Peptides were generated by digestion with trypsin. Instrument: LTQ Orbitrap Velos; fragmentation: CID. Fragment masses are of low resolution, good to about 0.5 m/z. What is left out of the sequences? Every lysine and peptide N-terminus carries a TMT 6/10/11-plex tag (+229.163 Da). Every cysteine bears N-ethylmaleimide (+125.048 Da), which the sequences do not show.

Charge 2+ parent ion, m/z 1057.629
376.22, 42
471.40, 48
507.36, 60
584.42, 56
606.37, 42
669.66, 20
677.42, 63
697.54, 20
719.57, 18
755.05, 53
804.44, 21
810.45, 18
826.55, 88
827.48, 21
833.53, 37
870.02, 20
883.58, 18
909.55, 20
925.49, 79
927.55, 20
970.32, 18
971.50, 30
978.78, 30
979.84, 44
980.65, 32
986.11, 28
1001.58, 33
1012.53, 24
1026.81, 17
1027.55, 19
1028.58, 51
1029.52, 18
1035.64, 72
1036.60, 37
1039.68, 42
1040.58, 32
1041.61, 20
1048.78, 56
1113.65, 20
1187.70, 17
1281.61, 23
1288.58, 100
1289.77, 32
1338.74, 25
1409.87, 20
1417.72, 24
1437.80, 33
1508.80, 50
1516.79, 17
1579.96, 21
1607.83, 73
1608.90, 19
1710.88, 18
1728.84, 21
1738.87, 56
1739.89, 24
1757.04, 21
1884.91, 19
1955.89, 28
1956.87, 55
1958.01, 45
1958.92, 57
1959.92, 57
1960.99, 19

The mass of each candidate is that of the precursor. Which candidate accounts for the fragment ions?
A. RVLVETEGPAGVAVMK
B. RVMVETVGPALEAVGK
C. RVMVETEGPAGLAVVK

The peptide is RVLVETEGPAGVAVMK (A). b and y ions matched: 26 for A, 5 for B and 5 for C.

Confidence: very strong, 99%
Annotated peaks: 376.22 is y(1) | 507.36 is y(2) | 606.37 is y(3) | 677.42 is y(4) | 697.54 is b(4) | 719.57 is b(12)(2+) | 755.05 is b(13)(2+) | 804.44 is b(14)(2+) | 826.55 is b(5) | 827.48 is b(5) isotope | 833.53 is y(6) | 870.02 is b(15)(2+) | 909.55 is b(6)-18 | 927.55 is b(6) | 1001.58 is y(8) | 1028.58 is a(7) | 1039.68 is b(7)-17 | 1040.58 is b(7)-17 isotope | 1048.78 is parent-18(2+) | 1113.65 is b(8) | 1187.70 is y(10) | 1281.61 is b(10) | 1288.58 is y(11) | 1289.77 is y(11) isotope | 1338.74 is b(11) | 1417.72 is y(12) | 1437.80 is b(12) | 1508.80 is b(13) | 1516.79 is y(13) | 1579.96 is a(14) | 1607.83 is b(14) | 1608.90 is b(14) isotope | 1710.88 is y(15)-18 or a(15) | 1728.84 is y(15) | 1738.87 is b(15) | 1739.89 is b(15) isotope